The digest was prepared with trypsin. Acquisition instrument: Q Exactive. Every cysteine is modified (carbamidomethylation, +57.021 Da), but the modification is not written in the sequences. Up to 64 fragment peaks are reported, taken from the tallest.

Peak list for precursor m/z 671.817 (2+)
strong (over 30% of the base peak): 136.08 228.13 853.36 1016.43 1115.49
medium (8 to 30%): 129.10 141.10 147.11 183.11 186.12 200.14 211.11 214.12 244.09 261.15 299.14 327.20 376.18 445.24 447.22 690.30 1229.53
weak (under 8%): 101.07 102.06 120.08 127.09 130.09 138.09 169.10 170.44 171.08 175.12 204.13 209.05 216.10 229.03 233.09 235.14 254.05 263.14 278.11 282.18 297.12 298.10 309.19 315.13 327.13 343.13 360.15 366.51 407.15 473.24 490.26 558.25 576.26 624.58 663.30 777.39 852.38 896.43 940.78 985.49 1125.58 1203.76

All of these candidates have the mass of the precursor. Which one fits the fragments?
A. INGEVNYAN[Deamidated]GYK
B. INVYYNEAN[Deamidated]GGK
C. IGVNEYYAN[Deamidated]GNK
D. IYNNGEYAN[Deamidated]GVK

B, that is, INVYYNEAN[Deamidated]GGK.

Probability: 99%
Fragment annotation: 147.11 is y1 | 204.13 is y2 | 261.15 is y3 | 376.18 is y4 | 447.22 is y5 | 576.26 is y6 | 690.30 is y7 | 853.36 is y8 | 1016.43 is y9 | 1115.49 is y10 | 558.25 is y10^2 | 1229.53 is y11 | 228.13 is b2 | 327.20 is b3 | 490.26 is b4 | 129.10 is y1-H2O | 130.09 is y1-NH3 | 186.12 is y2-H2O | 211.11 is b2-NH3 | 309.19 is b3-H2O | 473.24 is b4-NH3 | 200.14 is a2 | 663.30 is precursor-NH3^2 | 214.12 is internal-NV | 216.10 is internal-NE-CO | 235.14 is internal-VY-CO | 244.09 is internal-NE | 263.14 is internal-VY | 278.11 is internal-YN | 297.12 is internal-NEA-H2O | 299.14 is internal-YY-CO | 315.13 is internal-NEA | 327.13 is internal-YY | 407.15 is internal-YNE | 102.06 is E immonium | 136.08 is Y immonium